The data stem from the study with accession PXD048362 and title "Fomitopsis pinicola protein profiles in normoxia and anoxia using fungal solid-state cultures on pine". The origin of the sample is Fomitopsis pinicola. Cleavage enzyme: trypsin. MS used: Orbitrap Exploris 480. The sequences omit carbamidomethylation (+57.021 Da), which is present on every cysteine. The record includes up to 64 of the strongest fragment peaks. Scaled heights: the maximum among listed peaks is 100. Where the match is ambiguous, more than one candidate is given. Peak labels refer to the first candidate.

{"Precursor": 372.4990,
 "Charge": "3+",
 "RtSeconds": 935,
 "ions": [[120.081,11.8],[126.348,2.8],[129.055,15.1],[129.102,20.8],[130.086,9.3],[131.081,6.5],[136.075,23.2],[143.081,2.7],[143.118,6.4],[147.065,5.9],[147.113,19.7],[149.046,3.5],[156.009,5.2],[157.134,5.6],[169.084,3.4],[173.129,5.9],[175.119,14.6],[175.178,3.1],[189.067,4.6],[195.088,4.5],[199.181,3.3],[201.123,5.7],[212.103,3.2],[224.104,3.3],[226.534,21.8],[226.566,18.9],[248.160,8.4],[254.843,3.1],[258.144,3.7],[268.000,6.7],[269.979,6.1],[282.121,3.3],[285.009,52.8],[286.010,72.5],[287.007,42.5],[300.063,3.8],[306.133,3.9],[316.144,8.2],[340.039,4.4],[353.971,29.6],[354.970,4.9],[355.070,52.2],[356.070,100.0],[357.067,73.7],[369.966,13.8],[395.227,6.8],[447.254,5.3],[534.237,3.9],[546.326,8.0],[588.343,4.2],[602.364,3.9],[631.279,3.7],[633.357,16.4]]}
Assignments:
- 147.113: y1
- 248.160: y2
- 395.227: y3
- 195.088: b2
- 282.121: b3
- 129.102: y1-H2O
- 130.086: y1-NH3
- 120.081: immonium F
- 136.075: immonium Y
Candidate peptides:
1) GHSM(+15.99)EYFTK (90%)
Elemental formula: C49H70N12O16S; Theoretical neutral mass: 1114.4753 Da; Error: -0.2 ppm; Matched intensity: 14%; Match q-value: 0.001; Order not shown by the fragments: G1-H2, M4-Y6